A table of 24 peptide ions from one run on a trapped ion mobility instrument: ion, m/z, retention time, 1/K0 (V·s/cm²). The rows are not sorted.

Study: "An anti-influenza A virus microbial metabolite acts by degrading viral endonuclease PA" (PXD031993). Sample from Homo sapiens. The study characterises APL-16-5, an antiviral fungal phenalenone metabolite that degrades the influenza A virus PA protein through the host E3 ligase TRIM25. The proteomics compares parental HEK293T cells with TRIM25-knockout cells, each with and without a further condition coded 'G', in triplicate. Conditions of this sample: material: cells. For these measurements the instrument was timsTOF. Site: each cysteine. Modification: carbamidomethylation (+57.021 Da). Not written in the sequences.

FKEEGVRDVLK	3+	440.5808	20.9	0.783
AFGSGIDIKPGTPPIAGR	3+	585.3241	46.3	0.853
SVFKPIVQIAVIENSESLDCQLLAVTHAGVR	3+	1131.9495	82.9	1.182
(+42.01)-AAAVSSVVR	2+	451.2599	42.8	0.831
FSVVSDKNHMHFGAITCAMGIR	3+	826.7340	50.7	1.002
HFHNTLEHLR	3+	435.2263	10.0	0.773
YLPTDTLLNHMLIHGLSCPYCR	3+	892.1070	74.9	1.022
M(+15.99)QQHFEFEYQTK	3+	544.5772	28.2	0.847
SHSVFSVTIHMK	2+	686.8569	33.8	1.026
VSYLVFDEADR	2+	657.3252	52.5	0.963
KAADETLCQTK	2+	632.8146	7.5	0.945
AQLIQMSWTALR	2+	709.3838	68.7	1.009
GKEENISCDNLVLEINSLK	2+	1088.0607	61.2	1.234
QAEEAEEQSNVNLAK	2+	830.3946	15.4	1.047
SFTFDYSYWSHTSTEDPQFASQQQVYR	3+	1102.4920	66.3	1.114
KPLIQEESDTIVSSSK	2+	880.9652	30.0	1.181
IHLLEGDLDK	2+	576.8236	34.5	0.920
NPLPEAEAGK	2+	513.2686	11.1	0.842
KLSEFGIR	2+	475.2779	24.2	0.843
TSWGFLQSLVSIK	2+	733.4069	84.9	1.022
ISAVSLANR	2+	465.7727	24.4	0.811
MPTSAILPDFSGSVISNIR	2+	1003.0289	79.4	1.211
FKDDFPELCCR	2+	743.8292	38.8	1.011
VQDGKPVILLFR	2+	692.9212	54.5	1.042